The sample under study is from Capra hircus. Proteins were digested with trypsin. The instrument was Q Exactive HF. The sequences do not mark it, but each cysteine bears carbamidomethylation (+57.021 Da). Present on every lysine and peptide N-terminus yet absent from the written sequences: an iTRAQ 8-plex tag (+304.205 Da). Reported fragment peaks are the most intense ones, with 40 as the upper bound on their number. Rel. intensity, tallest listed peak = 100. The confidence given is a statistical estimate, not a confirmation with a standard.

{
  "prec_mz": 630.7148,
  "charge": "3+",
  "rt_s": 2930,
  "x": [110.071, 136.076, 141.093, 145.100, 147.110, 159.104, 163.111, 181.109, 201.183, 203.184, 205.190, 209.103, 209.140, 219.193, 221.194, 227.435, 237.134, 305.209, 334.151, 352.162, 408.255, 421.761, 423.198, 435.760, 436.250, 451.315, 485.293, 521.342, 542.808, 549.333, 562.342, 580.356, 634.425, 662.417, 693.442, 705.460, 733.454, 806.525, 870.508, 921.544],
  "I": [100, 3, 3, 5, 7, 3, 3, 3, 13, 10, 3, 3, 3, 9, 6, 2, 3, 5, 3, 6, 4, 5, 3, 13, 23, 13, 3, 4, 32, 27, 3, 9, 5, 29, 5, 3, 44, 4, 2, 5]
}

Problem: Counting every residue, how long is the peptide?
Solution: The peptide is 11 residues long.

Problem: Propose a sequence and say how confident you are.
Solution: MLLAHVDLIEK
Probability correct: 0.99

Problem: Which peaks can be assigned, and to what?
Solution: 451.315 = y1, 580.356 = y2, 693.442 = y3, 806.525 = y4, 921.544 = y5, 436.250 = b1, 549.333 = b2, 662.417 = b3, 733.454 = b4, 870.508 = b5, 435.760 = b5²⁺, 485.293 = b6²⁺, 542.808 = b7²⁺, 562.342 = y2-H2O, 408.255 = a1, 521.342 = a2, 634.425 = a3, 705.460 = a4, 181.109 = internal AH-CO, 209.103 = internal AH, 209.140 = internal HV-CO, 237.134 = internal HV, 352.162 = internal HVD, 423.198 = internal AHVD, 110.071 = immonium H, 305.209 = intact tag

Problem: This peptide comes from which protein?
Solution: DNA-directed RNA polymerases I, II, and III subunit RPABC5 (POLR2L, A0A452FR10), residues 48 to 58 (not unique: other genes encoding it, 1).

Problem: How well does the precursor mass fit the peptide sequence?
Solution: We calculate m/z 630.7163, so the error is -2.3 ppm.

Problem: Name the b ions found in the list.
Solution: b1, b2, b3, b4, b5, b6 and b7.

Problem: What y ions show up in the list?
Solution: y1, y2, y3, y4 and y5.